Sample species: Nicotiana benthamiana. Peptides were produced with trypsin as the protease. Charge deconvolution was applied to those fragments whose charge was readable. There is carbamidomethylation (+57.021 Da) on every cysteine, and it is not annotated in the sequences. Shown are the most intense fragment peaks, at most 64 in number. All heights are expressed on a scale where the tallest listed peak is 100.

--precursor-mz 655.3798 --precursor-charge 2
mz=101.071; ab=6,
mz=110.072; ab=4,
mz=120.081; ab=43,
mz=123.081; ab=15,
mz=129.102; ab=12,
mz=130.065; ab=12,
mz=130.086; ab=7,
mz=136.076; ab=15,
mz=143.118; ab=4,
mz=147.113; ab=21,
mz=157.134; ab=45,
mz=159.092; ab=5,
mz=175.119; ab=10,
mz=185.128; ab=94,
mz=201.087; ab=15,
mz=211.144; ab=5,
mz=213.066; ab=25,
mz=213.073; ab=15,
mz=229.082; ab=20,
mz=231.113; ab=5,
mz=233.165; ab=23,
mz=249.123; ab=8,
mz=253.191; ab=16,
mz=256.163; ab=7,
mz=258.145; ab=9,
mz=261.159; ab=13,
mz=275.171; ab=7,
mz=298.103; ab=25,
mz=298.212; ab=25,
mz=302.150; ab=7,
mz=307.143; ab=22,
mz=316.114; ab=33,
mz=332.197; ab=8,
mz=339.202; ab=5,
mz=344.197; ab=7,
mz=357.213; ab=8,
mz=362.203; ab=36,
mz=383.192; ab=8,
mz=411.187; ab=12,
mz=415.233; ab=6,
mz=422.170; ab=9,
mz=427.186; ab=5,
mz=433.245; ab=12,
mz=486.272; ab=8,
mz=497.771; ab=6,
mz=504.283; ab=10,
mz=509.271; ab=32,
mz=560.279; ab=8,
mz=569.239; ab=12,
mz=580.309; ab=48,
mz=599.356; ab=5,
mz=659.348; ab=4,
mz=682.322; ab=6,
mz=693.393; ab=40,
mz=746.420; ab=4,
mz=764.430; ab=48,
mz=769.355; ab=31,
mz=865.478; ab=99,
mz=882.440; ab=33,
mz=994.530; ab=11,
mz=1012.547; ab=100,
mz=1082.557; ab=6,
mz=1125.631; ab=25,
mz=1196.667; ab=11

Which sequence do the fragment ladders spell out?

The precursor at m/z 655.3798, charge 2+, has a neutral mass of 1308.745 Da.

y-ion series, C-terminus onward, starting at 19.018 (water plus a proton):
y1 147.113: +128.095 = K
y2 275.171: +128.058 = Q
y3 362.203: +87.032 = S
y4 509.271: +147.068 = F
y5 580.309: +71.038 = A
y6 693.393: +113.084 = L/I
y7 764.430: +71.037 = A
y8 865.478: +101.048 = T
y9 1012.547: +147.069 = F
y10 1125.631: +113.084 = L/I
y11 1196.667: +71.036 = A
Subtracting the last y ion from MH+: 113.09 = L/I

Start at 1.007 (a proton) and follow the b series from the N-terminus:
b2 185.128: +184.121 = possibly A + L/I
b3 298.212: +113.084 = L/I

Peptide matched to the spectrum: LAIFTALAFSQK, computed mass 1308.744 Da. Telling L from I takes more than these masses.

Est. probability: 0.99
Annotation: 101.071 imm(Q), 120.081 imm(F), 129.102 y1-H2O, 130.086 y1-NH3, 147.113 y1, 157.134 a2, 185.128 b2, 231.113 FT-H2O internal, 233.165 IF-CO internal, 249.123 FT internal, 258.145 y2-NH3, 261.159 IF internal, 275.171 y2, 298.212 b3, 332.197 AIF internal, 344.197 y3-H2O, 357.213 TALA internal, 362.203 y3, 433.245 y8++, 497.771 y9-H2O++, 509.271 y4, 580.309 y5, 599.356 b6-H2O, 693.393 y6, 746.420 y7-H2O, 764.430 y7, 865.478 y8, 994.530 y9-H2O, 1012.547 y9, 1125.631 y10, 1196.667 y11